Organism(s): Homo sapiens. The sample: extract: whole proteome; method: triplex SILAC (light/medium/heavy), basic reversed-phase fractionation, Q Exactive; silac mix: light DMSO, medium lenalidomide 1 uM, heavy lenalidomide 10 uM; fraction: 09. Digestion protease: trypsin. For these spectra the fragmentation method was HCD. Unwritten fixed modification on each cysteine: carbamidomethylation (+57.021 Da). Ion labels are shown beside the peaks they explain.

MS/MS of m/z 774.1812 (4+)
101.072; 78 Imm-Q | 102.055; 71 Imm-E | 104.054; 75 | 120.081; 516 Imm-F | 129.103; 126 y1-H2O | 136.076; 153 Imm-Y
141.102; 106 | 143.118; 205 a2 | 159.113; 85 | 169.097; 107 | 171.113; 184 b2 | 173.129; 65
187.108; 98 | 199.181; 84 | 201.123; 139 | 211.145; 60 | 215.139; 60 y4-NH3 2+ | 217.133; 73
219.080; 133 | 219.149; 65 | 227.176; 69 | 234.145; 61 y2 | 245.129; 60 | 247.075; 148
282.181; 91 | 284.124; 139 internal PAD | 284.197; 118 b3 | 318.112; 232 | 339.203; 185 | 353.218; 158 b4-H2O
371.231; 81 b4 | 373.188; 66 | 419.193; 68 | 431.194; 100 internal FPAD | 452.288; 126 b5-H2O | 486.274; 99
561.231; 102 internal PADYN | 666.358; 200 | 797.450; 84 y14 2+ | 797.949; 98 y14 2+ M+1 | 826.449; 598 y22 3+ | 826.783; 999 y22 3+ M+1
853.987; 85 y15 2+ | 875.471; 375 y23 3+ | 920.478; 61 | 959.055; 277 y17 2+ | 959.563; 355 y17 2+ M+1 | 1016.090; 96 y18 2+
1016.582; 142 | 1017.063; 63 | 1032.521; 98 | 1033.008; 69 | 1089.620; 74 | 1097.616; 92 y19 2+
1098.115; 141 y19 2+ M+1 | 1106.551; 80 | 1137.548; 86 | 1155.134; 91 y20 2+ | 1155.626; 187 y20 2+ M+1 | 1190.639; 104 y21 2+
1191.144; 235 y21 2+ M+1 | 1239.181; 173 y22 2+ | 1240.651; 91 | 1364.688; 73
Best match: GLLSVFPADYNPLLFTEKESGKLQVLSK
Reliability: fairly confident
Alternative assignments: none
Mass error: +5.1 ppm
Cleavages seen: 13 of 27
Protein's organism: Homo sapiens
Order taken from the database: G1-L2, P12-L13, F15-L26, S27-K28